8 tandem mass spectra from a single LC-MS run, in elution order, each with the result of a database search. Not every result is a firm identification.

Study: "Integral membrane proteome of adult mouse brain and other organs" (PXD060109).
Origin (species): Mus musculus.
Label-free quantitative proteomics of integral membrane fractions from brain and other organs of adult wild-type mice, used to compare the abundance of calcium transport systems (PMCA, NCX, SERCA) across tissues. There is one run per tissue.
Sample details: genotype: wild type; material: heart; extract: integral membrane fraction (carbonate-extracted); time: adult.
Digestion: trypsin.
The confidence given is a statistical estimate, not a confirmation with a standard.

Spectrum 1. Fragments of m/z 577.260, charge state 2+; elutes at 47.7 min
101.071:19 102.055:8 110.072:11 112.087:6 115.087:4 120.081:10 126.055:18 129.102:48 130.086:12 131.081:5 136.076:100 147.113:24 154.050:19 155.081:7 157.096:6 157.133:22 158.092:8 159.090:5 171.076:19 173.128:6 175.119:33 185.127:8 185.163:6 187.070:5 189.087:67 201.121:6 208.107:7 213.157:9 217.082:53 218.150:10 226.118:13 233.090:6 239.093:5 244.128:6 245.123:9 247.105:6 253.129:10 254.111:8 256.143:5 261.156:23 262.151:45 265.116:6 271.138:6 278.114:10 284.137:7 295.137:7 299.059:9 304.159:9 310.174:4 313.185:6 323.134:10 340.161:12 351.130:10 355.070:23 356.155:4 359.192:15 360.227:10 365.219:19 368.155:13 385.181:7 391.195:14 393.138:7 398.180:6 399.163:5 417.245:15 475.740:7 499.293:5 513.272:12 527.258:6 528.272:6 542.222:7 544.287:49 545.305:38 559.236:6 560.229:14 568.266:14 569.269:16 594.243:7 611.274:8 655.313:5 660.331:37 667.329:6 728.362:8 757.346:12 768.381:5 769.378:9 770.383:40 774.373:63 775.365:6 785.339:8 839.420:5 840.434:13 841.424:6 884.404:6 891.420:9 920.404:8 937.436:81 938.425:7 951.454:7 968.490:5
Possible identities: {"SEYNDQLT[+27.9949]R": "90%"}
Molecular formula: C47H72N14O20; Explained intensity: 39%; Taxon: Mus musculus
Fragment annotation:
* 136.076 = immonium Y
* 937.436 = y7
* 189.087 = a2
* 774.373 = y6
* 217.082 = b2
* 545.305 = y4
* 660.331 = y5
* 175.119 = y1
* 101.071 = immonium Q
* 417.245 = y3
* 757.346 = y6-NH3
* 304.159 = y2
* 920.404 = y7-NH3
* 158.092 = y1-NH3
* 102.055 = immonium E
* 393.138 = int. YND
* 112.087 = immonium R-NH3
* 528.272 = y4-NH3

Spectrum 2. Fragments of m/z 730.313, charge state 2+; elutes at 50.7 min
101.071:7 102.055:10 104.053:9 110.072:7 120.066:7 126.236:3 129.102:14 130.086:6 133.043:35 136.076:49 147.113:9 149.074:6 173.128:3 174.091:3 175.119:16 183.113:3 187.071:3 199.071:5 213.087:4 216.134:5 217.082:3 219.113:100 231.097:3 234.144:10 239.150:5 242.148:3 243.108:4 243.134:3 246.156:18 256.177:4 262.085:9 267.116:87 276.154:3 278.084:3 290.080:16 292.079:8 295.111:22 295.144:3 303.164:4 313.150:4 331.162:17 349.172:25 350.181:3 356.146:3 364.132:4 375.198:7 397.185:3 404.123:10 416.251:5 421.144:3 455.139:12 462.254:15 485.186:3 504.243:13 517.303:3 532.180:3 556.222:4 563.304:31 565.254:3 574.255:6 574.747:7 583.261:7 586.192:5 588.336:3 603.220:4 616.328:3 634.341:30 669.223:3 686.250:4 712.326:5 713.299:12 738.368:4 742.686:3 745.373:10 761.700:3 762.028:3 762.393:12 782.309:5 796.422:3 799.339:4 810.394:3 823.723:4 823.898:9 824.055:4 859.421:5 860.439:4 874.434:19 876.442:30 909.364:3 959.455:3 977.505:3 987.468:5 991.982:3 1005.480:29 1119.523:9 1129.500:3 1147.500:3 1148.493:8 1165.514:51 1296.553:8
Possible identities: {"YMC[+57.0215]ENQATIS[+27.9949]SK": "90%"}
Molecular formula: C59H94N16O23S2; Explained intensity: 61%; Taxon: Mus musculus
Fragment annotation:
* 267.116 = a2
* 1165.514 = y10
* 136.076 = immonium Y
* 133.043 = immonium C(cam)
* 563.304 = y5
* 634.341 = y6
* 876.442 = y8
* 1005.480 = y9
* 349.172 = y3
* 295.111 = b2
* 331.162 = y3-H2O
* 290.080 = int. C[+57.0215]E
* 462.254 = y4
* 129.102 = y1-H2O
* 762.393 = y7
* 455.139 = b3
* 102.055 = immonium E
* 404.123 = int. C[+57.0215]EN
* 745.373 = y7-NH3
* 234.144 = y2
* 104.053 = immonium M
* 262.085 = int. C[+57.0215]E-CO
* 147.113 = y1
* 1148.493 = y10-NH3
* 1296.553 = y11
* 292.079 = int. MC[+57.0215]
* 574.747 = y10-NH3++
* 101.071 = immonium Q
* 583.261 = y10++
* 574.255 = y10-H2O++
* 130.086 = y1-NH3
* 859.421 = y8-NH3
* 216.134 = y2-H2O
* 987.468 = y9-H2O
* 243.108 = int. NQ
* 532.180 = int. C[+57.0215]ENQ
* 1147.500 = y10-H2O
* 616.328 = y6-H2O

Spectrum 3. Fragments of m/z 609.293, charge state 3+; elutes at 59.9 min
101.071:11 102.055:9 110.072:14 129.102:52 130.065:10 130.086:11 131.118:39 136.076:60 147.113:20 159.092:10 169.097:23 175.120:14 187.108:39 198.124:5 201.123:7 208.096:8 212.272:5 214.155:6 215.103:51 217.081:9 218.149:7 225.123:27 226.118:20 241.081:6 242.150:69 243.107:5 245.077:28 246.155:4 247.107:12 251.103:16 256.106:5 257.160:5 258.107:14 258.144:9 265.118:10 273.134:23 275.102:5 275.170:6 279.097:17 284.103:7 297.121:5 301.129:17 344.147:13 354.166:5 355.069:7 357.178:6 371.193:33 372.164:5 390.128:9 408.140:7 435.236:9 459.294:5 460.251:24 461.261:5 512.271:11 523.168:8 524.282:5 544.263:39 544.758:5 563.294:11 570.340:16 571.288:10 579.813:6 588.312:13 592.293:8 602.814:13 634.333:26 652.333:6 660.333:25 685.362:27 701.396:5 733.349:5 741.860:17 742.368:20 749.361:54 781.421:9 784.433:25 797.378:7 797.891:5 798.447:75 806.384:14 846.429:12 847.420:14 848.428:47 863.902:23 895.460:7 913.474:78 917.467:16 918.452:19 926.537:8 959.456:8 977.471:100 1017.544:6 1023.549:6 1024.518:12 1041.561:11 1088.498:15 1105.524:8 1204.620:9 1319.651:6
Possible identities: {"VDEYDYS[+27.9949]KPIQGQQK": "90%"}
Molecular formula: C80H120N20O29; Explained intensity: 36%; Taxon: Mus musculus
Fragment annotation:
* 798.447 = y7
* 136.076 = immonium Y
* 129.102 = y1-H2O
* 215.103 = b2
* 187.108 = a2
* 660.333 = y11++
* 460.251 = y4
* 863.902 = y14++
* 742.368 = y12++ M+1
* 147.113 = y1
* 741.860 = y12++
* 806.384 = y13++
* 344.147 = b3
* 602.814 = y10++
* 588.312 = y5
* 101.071 = immonium Q
* 1041.561 = y9
* 130.086 = y1-NH3
* 571.288 = y5-NH3
* 102.055 = immonium E
* 258.144 = y2-NH3
* 390.128 = int. DEY-H2O
* 1204.620 = y10
* 781.421 = y7-NH3
* 523.168 = int. DEYD
* 926.537 = y8
* 408.140 = int. DEY
* 797.378 = y13-H2O++
* 275.170 = y2
* 1319.651 = y11
* 1023.549 = y9-H2O
* 524.282 = int. PIQGQ
* 701.396 = y6
* 257.160 = y2-H2O
* 733.349 = y12-NH3++

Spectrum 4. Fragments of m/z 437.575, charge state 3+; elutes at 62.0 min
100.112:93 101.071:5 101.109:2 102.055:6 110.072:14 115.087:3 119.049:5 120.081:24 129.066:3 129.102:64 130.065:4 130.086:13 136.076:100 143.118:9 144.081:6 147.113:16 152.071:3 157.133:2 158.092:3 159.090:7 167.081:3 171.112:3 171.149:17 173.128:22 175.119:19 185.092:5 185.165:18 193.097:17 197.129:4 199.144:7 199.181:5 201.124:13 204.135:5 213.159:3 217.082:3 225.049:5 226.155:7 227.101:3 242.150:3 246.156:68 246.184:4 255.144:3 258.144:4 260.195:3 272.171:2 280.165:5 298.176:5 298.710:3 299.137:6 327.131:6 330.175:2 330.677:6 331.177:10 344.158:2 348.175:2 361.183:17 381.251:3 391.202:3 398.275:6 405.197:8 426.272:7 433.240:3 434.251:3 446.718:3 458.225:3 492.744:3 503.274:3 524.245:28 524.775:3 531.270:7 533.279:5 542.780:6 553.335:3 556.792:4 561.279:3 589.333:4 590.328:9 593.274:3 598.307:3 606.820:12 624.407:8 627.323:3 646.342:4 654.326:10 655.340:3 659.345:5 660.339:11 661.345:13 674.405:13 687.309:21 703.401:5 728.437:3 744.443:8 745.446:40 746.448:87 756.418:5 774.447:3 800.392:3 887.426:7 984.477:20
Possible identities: {"VVKPSLYYDAR": "99%"}
Molecular formula: C61H95N15O17; Explained intensity: 33%; Taxon: Mus musculus
Fragment annotation:
* 136.076 = immonium Y
* 246.156 = y2
* 524.245 = y4
* 687.309 = y5
* 984.477 = y8
* 175.119 = y1
* 171.149 = a2
* 361.183 = y3
* 624.407 = b6
* 887.426 = y7
* 199.144 = b2
* 426.272 = int. KPSL
* 204.135 = b4-NH3++
* 298.176 = int. PSL
* 533.279 = b9++
* 280.165 = int. PSL-H2O
* 556.792 = y9++
* 158.092 = y1-NH3
* 492.744 = y8++
* 800.392 = y6
* 524.775 = b9-NH3++
* 101.109 = immonium K
* 344.158 = y5++

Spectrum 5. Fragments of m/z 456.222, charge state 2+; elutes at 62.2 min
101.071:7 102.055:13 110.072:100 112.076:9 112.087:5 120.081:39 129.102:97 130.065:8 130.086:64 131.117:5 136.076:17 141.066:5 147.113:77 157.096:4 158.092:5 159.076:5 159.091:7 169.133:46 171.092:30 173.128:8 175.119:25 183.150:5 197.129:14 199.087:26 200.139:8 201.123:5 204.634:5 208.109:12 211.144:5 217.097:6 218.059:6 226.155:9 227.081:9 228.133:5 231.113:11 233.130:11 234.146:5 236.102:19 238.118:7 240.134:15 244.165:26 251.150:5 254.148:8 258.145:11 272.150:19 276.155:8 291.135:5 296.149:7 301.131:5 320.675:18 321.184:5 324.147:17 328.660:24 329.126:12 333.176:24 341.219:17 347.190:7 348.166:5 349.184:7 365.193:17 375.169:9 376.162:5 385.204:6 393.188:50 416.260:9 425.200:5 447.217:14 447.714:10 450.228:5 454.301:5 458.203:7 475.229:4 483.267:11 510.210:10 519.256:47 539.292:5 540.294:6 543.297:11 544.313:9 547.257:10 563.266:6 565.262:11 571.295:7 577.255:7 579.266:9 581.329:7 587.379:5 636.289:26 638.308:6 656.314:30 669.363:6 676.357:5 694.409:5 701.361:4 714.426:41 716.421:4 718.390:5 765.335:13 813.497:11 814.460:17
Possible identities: {"[+27.9949]-NLHWGEK": "80%"}
Fragment annotation:
* 110.072 = immonium H
* 129.102 = y1-H2O
* 147.113 = y1
* 130.086 = y1-NH3
* 393.188 = b3
* 519.256 = y4
* 656.314 = y5
* 636.289 = b5
* 333.176 = y3
* 328.660 = y5++
* 365.193 = a3
* 447.217 = precursor-H2O++
* 765.335 = b6
* 102.055 = immonium E
* 258.145 = y2-H2O
* 510.210 = int. HWGE
* 447.714 = precursor-NH3++
* 579.266 = b4
* 276.155 = y2
* 159.091 = immonium W
* 238.118 = b2-H2O
* 638.308 = y5-H2O
* 385.204 = y6++
* 228.133 = a2
* 376.162 = b3-NH3

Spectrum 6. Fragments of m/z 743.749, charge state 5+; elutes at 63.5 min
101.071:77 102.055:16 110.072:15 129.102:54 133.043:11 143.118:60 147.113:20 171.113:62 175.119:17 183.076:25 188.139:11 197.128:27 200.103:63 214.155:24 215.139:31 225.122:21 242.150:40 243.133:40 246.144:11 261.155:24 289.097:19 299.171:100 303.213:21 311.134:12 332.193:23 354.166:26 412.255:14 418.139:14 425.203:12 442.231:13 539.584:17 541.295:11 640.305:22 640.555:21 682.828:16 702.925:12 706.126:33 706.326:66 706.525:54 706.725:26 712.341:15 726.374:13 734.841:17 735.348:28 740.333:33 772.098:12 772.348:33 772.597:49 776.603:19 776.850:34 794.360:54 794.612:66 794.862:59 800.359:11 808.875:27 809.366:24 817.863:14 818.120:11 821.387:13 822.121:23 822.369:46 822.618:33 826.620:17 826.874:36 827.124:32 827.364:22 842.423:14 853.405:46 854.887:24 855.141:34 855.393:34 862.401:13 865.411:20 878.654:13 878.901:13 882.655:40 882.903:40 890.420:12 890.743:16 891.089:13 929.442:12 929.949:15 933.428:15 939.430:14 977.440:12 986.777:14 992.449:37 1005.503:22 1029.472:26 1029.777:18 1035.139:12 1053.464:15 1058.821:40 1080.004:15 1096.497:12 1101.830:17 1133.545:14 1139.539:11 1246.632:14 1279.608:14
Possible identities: {"VAQLEAQC[+57.0215]QEPC[+57.0215]K[+14.0157]DSVQIHDTTGKDC[+57.0215]QEIANK": "55%", "VAQLEAQC[+57.0215]QEPC[+57.0215]KD[+14.0157]SVQIHDTTGKDC[+57.0215]QEIANK": "20%", "VAQLEAQC[+57.0215]QE[+14.0157]PC[+57.0215]KDSVQIHDTTGKDC[+57.0215]QEIANK": "10%"}
The fragments leave the site open.
Taxon: Mus musculus
Fragment annotation for the first candidate:
* 299.171 = b3
* 101.071 = immonium Q
* 171.113 = b2
* 143.118 = a2
* 129.102 = y1-H2O
* 853.405 = y22+++
* 1058.821 = y27+++
* 992.449 = y25+++
* 740.333 = y13++
* 808.875 = y14++
* 261.155 = y2
* 332.193 = y3
* 827.364 = b14-H2O++
* 147.113 = y1
* 865.411 = y15++
* 539.584 = y14+++
* 1101.830 = y28+++
* 102.055 = immonium E
* 682.828 = y12++
* 929.949 = b16++ M+1
* 1080.004 = y19++
* 110.072 = immonium H
* 418.139 = int. C[+57.0215]QE
* 412.255 = b4
* 1279.608 = y22++
* 442.231 = int. AQLE
* 862.401 = y7
* 977.440 = y8
* 1035.139 = y26+++
* 929.442 = b16++
* 541.295 = b5
* 1139.539 = y29+++
* 800.359 = y14-NH3++
* 133.043 = immonium C(cam)

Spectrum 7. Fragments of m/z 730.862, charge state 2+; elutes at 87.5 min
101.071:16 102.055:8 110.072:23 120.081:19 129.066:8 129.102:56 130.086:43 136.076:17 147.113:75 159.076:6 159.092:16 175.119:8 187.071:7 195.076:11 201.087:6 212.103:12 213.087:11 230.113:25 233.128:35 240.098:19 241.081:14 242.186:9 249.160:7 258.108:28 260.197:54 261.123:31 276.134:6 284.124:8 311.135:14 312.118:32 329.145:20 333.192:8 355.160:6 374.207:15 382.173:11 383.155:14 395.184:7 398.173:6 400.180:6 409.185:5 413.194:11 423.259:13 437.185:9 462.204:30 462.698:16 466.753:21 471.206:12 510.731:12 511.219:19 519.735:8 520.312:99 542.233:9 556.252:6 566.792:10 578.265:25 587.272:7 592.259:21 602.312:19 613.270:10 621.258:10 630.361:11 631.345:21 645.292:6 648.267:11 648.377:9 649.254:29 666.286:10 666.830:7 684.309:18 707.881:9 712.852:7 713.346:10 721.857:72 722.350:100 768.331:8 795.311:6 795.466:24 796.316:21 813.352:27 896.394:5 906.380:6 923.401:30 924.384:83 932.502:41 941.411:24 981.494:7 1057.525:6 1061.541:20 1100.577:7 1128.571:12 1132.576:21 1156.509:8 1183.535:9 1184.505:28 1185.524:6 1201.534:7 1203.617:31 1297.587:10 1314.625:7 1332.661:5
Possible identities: {"QEAAEHFQPYIK": "99%"}
Molecular formula: C67H97N17O20; Explained intensity: 81%; Taxon: Mus musculus
Fragment annotation:
* 722.350 = precursor-NH3++
* 520.312 = y4
* 924.384 = b8-NH3
* 147.113 = y1
* 721.857 = precursor-H2O++
* 129.102 = y1-H2O
* 260.197 = y2
* 130.086 = y1-NH3
* 932.502 = y7
* 233.128 = int. PY-CO
* 312.118 = b3-NH3
* 261.123 = int. PY
* 1203.617 = y10
* 462.204 = b8-H2O++
* 923.401 = b8-H2O
* 649.254 = b6-NH3
* 1184.505 = b10-NH3
* 258.108 = b2
* 813.352 = b7
* 230.113 = a2
* 941.411 = b8
* 110.072 = immonium H
* 631.345 = y5-NH3
* 796.316 = b7-NH3
* 466.753 = y7++
* 592.259 = b10-H2O++
* 1132.576 = y9
* 329.145 = b3
* 1061.541 = y8
* 240.098 = b2-H2O
* 602.312 = y10++
* 511.219 = b5-H2O
* 120.081 = immonium F
* 136.076 = immonium Y
* 101.071 = a1
* 462.698 = b8-NH3++
* 374.207 = int. PYI
* 311.135 = b3-H2O
* 383.155 = b4-NH3
* 241.081 = b2-NH3
* 423.259 = y3
* 471.206 = b8++
* 510.731 = b9-H2O++
* 413.194 = int. HFQ
* 648.267 = b6-H2O
* 382.173 = b4-H2O
* 566.792 = y9++
* 1297.587 = b11-NH3
* 666.286 = b6
* 242.186 = y2-H2O
* 542.233 = int. EHFQ
* 648.377 = y5
* 519.735 = b9++
* 102.055 = immonium E
* 1201.534 = b10
* 1314.625 = b11
* 666.830 = y11++
* 400.180 = b4
* 201.087 = int. EA
* 398.173 = b7-H2O++
* 276.134 = int. FQ
* 409.185 = int. AAEH
* 1332.661 = y11

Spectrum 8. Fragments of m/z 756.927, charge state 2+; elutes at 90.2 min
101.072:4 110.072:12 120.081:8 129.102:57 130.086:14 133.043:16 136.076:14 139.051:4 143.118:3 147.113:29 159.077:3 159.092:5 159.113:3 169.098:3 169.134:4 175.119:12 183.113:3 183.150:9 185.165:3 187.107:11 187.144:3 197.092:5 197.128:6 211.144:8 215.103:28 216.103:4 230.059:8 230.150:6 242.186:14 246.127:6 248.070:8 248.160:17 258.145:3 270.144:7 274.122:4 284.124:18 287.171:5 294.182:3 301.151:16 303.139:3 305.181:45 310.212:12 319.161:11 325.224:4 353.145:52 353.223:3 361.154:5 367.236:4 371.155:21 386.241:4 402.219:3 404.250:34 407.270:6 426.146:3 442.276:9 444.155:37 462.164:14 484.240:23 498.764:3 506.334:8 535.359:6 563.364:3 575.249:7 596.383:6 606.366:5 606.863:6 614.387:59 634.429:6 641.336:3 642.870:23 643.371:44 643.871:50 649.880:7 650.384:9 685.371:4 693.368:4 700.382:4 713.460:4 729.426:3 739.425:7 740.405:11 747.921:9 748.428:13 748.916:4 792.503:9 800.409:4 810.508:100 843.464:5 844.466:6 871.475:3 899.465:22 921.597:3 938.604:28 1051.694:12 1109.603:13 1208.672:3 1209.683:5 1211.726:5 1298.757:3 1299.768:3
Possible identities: {"[+27.9949]-SVSC[+57.0215]LKPVPIVGTK": "85%"}
Molecular formula: C67H117N17O20S; Explained intensity: 65%; Taxon: Mus musculus
Fragment annotation:
* 810.508 = y8
* 614.387 = y6
* 129.102 = y1-H2O
* 305.181 = y3
* 444.155 = b4-H2O
* 404.250 = y4
* 147.113 = y1
* 215.103 = b2
* 938.604 = y9
* 899.465 = b8
* 284.124 = b3-H2O
* 248.160 = y2
* 133.043 = immonium C(cam)
* 462.164 = b4
* 242.186 = int. LK
* 130.086 = y1-NH3
* 748.428 = precursor-H2O++ M+1
* 1109.603 = b10
* 1051.694 = y10
* 310.212 = int. VPI
* 187.107 = a2
* 792.503 = y8-H2O
* 183.150 = int. PI-CO
* 650.384 = y12++ M+1
* 747.921 = precursor-H2O++
* 506.334 = int. PVPIV
* 211.144 = int. PI
* 248.070 = int. SC[+57.0215]
* 230.059 = int. SC[+57.0215]-H2O
* 649.880 = y12++
* 575.249 = b5
* 596.383 = y6-H2O
* 606.863 = y11++ M+1
* 230.150 = y2-H2O
* 197.128 = int. PV
* 246.127 = int. C[+57.0215]L-CO
* 606.366 = y11++
* 197.092 = b2-H2O
* 361.154 = int. SC[+57.0215]L
* 1211.726 = y11
* 287.171 = y3-H2O
* 169.134 = int. PV-CO
* 713.460 = y7
* 386.241 = y4-H2O
* 274.122 = int. C[+57.0215]L
* 325.224 = int. KPV
* 367.236 = int. PIVG
* 294.182 = int. PVP
* 871.475 = a8
* 498.764 = b9++
* 402.219 = int. C[+57.0215]LK
* 1299.768 = y12 M+1
* 1298.757 = y12
* 159.077 = int. GT
* 258.145 = int. VGT
* 1208.672 = b11